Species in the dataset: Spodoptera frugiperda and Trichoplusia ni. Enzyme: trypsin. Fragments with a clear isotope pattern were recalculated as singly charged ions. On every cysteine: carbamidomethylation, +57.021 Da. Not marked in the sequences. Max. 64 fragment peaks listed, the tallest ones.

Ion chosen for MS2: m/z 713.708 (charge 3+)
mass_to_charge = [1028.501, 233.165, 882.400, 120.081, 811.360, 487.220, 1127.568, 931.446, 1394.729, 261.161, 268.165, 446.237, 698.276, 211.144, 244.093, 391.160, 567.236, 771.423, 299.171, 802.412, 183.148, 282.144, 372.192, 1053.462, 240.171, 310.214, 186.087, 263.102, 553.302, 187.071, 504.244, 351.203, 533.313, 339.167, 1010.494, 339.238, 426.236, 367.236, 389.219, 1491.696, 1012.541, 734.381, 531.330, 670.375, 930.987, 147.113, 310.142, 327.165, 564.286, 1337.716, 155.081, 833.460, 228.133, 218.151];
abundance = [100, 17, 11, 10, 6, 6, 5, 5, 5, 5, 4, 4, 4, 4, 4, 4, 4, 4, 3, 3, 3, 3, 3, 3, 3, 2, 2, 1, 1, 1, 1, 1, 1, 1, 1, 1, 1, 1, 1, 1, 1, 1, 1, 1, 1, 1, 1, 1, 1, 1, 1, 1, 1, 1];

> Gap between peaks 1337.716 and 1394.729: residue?
The interval measures 57.013 and matches glycine (G), residue mass 57.021.

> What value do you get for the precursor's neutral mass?
Computed: 2138.102 Da. Method: (m/z − 1.00728) × 3.

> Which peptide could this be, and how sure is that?
FIQGLGEGPIVPCTHAMLAK (0.99)

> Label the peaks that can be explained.
y9 = 1028.50, a2 = 233.17, imm(F) = 120.08, y10 = 1127.57, y8 = 931.45, y13 = 1394.73, b2 = 261.16, internal-GPI = 268.17, b4 = 446.24, internal-PCTHAM = 698.28, internal-PI = 211.14, internal-GEG = 244.09, internal-PCTHA = 567.24, y7 = 771.42, internal-IQG = 299.17, b8 = 802.41, internal-PI-28 = 183.15, b3-17 = 372.19, internal-PIV = 310.21, internal-QG = 186.09, internal-GE = 187.07, y5 = 533.31, y9-18 = 1010.49, internal-GPIV = 367.24, b3 = 389.22, b10 = 1012.54, y6 = 670.38, y18-18^2 = 930.99, y1 = 147.11, y10^2 = 564.29, y12 = 1337.72, internal-GP = 155.08, internal-GLG = 228.13, y2 = 218.15

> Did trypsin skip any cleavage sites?
None were missed.